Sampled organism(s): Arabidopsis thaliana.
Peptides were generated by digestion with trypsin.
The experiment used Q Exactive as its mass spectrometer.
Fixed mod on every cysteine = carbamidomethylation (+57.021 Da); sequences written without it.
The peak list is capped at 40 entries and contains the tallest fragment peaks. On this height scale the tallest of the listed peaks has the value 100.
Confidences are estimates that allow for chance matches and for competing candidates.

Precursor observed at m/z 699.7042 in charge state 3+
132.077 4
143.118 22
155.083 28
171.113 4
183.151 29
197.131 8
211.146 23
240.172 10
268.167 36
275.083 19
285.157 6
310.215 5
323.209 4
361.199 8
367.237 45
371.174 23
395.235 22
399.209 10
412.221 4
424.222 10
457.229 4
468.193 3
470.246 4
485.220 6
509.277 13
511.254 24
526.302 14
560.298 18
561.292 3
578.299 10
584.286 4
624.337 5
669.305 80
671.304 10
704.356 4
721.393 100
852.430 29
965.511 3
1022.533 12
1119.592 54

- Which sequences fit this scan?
  (-17.03)-QIGINCPIVPGIMPISNYK
Estimated confidence: almost certain

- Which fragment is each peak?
  143.118 is internal-IG-CO, 155.083 is internal-PG, 171.113 is internal-IG, 183.151 is internal-PI-CO, 197.131 is a2, 211.146 is internal-PI, 268.167 is internal-PGI, 275.083 is internal-NC, 285.157 is internal-GIN, 310.215 is internal-PIV, 361.199 is y6²⁺, 367.237 is a4, 371.174 is internal-CPI, 395.235 is b4, 399.209 is internal-PGIM, 412.221 is internal-PISN, 424.222 is y3, 470.246 is internal-CPIV, 485.220 is internal-INCP, 509.277 is b5, 511.254 is y4, 560.298 is y10²⁺, 624.337 is y5, 669.305 is b6, 704.356 is y6-NH3, 721.393 is y6, 852.430 is y7, 965.511 is y8, 1022.533 is y9, 1119.592 is y10

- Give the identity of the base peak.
  m/z 721.393 is assigned as y6, that is, the last 6 residues (PISNYK), charge 1+.